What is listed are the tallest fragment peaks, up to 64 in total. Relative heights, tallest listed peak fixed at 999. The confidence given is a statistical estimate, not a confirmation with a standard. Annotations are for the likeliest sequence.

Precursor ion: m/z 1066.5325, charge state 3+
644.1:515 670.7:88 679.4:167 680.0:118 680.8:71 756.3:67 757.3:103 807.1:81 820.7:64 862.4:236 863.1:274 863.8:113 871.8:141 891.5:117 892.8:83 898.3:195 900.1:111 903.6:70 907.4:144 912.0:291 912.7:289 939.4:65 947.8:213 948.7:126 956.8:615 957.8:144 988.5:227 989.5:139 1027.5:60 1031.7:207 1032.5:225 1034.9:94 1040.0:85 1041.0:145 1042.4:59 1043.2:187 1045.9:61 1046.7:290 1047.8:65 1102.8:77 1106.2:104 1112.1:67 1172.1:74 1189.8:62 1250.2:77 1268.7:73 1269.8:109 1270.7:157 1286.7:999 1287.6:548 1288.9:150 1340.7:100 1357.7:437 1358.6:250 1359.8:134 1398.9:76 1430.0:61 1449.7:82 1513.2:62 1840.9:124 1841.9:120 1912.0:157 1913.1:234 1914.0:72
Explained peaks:
y8+: 891.5
y9+: 988.5
y12+: 1286.7
y12++: 644.1
y13+: 1357.7
y13++: 679.4
y18+: 1913.1
b13+: 1398.9
b14++: 756.3
b17+: 1840.9
b18+: 1912.0
b18++: 956.8
b23++: 1189.8
y13-NH3+: 1340.7
b10-NH3+: 1032.5
b17-H2O++: 912.0
b16++ or y25+++: 871.8
y9+ iso1: 989.5
y12+ iso1: 1287.6
y13+ iso1: 1358.6
b17+ iso1: 1841.9
y18+ iso1: 1914.0
Candidates, best first: {"(+57.02)-LVQSTDGYAGHVIIETVAPNSPAAM(+15.99)ADLQR": "20%", "LVQSTD(+57.02)GYAGHVIIETVAPNSPAAM(+15.99)ADLQR": "5%"}
Too few site-determining ions to place the modification firmly.

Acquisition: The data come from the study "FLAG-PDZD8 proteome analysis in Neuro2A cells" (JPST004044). The sample was obtained from Mus musculus. Sample details: strain: Neuro2A; material: cells; extract: FLAG immunoprecipitate. Proteins were cut into peptides with trypsin. Instrument: LTQ Orbitrap. Low-resolution MS/MS; allow 0.5 m/z on fragment masses.